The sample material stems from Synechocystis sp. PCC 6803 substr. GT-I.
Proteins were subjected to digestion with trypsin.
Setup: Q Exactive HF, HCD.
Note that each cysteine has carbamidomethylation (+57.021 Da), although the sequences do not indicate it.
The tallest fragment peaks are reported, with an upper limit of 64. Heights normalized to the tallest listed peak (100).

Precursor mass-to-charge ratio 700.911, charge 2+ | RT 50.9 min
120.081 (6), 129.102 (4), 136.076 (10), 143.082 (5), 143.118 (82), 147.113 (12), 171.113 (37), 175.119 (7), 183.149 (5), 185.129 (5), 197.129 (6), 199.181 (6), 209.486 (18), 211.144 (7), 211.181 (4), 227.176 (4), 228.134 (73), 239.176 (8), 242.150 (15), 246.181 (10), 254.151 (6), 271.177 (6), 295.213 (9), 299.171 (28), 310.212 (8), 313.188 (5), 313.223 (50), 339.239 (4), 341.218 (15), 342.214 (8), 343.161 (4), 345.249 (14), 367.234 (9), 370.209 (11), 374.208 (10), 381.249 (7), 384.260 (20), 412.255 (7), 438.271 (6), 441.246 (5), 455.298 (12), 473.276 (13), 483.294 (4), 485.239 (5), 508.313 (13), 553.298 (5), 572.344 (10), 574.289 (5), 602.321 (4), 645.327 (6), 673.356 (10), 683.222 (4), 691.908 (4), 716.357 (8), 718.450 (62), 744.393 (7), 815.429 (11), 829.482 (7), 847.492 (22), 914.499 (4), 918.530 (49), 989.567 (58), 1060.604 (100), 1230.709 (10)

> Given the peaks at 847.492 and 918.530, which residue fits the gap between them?
The step is 71.038; alanine (A) has residue mass 71.037 and matches it.

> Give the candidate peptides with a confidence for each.
#1 GLGIAAAEPLYVVK - 99%

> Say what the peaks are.
129.102 -> y1-H2O, 136.076 -> imm Y, 143.082 -> internal-AA, 143.118 -> a2, 147.113 -> y1, 171.113 -> b2, 183.149 -> internal-PL-CO, 185.129 -> internal-IA, 211.144 -> internal-PL, 228.134 -> b3, 242.150 -> internal-GIA, 246.181 -> y2, 313.188 -> internal-GIAA, 313.223 -> a4, 341.218 -> b4, 343.161 -> internal-AAAE, 345.249 -> y3, 374.208 -> internal-PLY, 384.260 -> a5, 412.255 -> b5, 455.298 -> a6, 473.276 -> internal-PLYV, 483.294 -> b6, 508.313 -> y4, 572.344 -> internal-PLYVV, 691.908 -> precursor-H2O^2, 718.450 -> y6, 829.482 -> y7-H2O, 847.492 -> y7, 918.530 -> y8, 989.567 -> y9, 1060.604 -> y10, 1230.709 -> y12